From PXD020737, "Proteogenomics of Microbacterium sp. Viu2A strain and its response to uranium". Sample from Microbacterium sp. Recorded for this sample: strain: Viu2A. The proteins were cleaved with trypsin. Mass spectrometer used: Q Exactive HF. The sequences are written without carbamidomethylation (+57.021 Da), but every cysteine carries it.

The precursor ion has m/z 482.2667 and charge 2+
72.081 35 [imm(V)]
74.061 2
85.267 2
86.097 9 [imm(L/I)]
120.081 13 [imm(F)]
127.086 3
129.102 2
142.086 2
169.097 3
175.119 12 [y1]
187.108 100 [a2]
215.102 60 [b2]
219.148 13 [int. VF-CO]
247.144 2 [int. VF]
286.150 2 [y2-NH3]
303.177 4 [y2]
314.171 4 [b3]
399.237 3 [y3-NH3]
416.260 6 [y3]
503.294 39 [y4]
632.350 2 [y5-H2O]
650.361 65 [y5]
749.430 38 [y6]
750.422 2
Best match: DVVFSLQR (99%)
Modifications: none
Mass error: +0.3 ppm
Explained intensity: 96%
Backbone bonds with an ion: 6 of 7
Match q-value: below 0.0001
Neutral mass: 962.519 Da
Residues the ladder does not order: D1-V2